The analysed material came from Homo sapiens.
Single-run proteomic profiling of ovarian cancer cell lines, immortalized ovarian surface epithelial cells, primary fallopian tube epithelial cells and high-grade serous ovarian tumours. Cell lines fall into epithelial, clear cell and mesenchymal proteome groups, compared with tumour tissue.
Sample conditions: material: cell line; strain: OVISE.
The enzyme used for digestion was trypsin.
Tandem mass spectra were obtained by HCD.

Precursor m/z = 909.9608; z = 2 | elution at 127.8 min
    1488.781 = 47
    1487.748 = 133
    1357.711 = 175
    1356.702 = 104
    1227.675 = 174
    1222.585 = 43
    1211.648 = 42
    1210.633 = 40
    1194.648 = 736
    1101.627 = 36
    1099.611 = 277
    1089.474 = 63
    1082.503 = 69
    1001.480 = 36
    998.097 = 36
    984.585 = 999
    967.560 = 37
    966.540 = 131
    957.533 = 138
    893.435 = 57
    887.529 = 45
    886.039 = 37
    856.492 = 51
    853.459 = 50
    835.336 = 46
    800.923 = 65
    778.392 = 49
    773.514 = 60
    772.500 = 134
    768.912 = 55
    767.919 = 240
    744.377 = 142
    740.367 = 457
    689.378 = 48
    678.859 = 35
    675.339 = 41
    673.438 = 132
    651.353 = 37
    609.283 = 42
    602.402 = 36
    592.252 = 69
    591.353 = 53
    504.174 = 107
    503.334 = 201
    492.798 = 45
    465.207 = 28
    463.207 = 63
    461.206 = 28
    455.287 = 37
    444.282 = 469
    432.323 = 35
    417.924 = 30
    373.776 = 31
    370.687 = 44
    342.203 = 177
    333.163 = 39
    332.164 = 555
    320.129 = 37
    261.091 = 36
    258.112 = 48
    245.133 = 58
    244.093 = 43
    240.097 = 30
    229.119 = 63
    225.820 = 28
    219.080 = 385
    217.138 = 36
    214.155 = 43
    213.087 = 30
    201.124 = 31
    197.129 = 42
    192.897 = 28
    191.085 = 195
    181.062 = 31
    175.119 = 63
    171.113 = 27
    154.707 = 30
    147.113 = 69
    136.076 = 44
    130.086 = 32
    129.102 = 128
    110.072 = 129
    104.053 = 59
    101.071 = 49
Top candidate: SMLMEQDPDVAVTVRK
Posterior probability: 0.99
Elemental formula: C76H131N21O26S2; Source protein: Nucleolar complex protein 3 homolog (NOC3L, Q8WTT2); Location: 241-256; Taxon: Homo sapiens; Neutral mass: 1817.907 Da; Residues the ladder does not order: S1-M2, T13-R15
Peak labels:
- y(9), 984.585
- b(3), 332.164
- b(2), 219.080
- y(10), 1099.611
- y(4), 503.334
- a(2), 191.085
- y(11), 1227.675
- y(13) 2+, 744.377
- y(7), 772.500
- y(13), 1487.748
- y(6), 673.438
- y(1)-H2O, 129.102
- internal MEQD, 504.174
- y(12), 1356.702
- y(1), 147.113
- b(5), 592.252
- y(14) 2+, 800.923
- b(4), 463.207
- imm. M, 104.053
- internal ML, 245.133
- imm. Q, 101.071
- b(7), 835.336
- y(8), 887.529
- y(9) 2+, 492.798
- internal QD, 244.093
- y(11)-NH3, 1210.633
- y(9)-NH3, 967.560
- internal ML-CO, 217.138
- internal ME, 261.091
- y(5), 602.402
- y(12) 2+, 678.859
- y(1)-NH3, 130.086
- internal VT, 201.124
- internal DP, 213.087
- internal VA, 171.113